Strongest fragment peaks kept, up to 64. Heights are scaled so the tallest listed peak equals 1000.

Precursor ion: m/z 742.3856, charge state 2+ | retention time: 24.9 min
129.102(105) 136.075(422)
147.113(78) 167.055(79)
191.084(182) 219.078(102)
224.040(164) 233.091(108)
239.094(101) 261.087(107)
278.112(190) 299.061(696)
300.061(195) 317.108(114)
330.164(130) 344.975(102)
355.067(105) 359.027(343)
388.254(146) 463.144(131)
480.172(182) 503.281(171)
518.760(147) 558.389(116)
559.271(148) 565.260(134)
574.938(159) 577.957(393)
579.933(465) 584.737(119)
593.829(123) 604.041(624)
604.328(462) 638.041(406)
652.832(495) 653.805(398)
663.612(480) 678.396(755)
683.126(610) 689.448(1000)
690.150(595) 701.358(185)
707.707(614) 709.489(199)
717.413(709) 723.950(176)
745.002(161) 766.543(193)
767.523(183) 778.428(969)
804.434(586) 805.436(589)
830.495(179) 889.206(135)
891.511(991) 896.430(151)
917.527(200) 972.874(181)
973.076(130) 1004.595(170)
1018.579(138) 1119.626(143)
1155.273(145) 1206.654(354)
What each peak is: y1 +K at 147.113, y8 at 778.428, y9 +I at 891.511, y10 +I at 1004.595, y11 +D at 1119.626, y12 +S at 1206.654, b2 +YN at 278.112, b4 +SD at 480.172, y1-H2O at 129.102, b2-NH3 at 261.087, b4-NH3 at 463.144, imm. Y at 136.075
Interpretation: YNSDIISSSTGIVK - very likely
Formula: C64H106N16O24
Monoisotopic mass: 1482.7566 Da
Precursor error: +0.0 ppm
Bond coverage: 6 of 13
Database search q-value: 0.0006
Observed mass: 1482.757 Da

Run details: Source organism: Spironucleus salmonicida. Conditions of this sample: extract: native anti-HA co-immunoprecipitation eluate. Peptides were generated by digestion with trypsin. Acquired on Orbitrap Fusion Lumos.